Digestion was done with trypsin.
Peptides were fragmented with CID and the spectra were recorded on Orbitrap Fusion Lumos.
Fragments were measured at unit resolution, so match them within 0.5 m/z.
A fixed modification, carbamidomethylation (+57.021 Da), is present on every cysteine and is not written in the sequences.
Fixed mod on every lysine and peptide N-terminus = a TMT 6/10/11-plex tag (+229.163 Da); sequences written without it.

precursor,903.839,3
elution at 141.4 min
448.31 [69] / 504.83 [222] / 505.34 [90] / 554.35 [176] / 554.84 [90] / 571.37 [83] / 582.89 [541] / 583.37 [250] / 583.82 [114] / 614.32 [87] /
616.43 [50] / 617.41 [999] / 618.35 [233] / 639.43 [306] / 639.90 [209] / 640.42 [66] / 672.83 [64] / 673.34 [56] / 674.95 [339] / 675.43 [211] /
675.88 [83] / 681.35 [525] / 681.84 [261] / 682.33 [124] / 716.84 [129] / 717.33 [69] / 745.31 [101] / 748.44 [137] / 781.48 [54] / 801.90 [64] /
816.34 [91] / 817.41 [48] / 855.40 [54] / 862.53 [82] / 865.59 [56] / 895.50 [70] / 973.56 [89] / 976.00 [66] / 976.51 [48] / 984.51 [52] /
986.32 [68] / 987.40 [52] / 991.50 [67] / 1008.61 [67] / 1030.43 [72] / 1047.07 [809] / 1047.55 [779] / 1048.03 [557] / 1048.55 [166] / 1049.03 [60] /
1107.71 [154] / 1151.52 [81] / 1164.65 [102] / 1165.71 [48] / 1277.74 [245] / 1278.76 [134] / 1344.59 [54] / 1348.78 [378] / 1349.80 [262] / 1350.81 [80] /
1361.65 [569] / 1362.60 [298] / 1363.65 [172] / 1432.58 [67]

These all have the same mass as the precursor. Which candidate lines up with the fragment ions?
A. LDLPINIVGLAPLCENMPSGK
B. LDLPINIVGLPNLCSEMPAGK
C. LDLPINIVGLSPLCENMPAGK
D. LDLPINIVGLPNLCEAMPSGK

A
b and y ions matched to peaks: 18 for A, 12 for B, 13 for C and 13 for D.

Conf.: confident
Ion assignments: 448.31 is b6++ | 504.83 is b7++ | 554.35 is b8++ or b3-NH3 | 571.37 is b3 | 582.89 is b9++ | 617.41 is y4 | 618.35 is y4 13C | 639.43 is b10++ | 674.95 is b11++ | 681.35 is y10++ | 716.84 is y11++ | 748.44 is y5 | 781.48 is b5 | 801.90 is y13++ | 862.53 is y6 | 895.50 is b6 | 991.50 is y7 | 1008.61 is b7 | 1047.07 is b17++ | 1107.71 is b8 | 1151.52 is y8 | 1164.65 is b9 | 1165.71 is b9 13C | 1277.74 is b10 | 1278.76 is b10 13C | 1348.78 is b11 | 1349.80 is b11 13C | 1361.65 is y10 | 1362.60 is y10 13C | 1432.58 is y11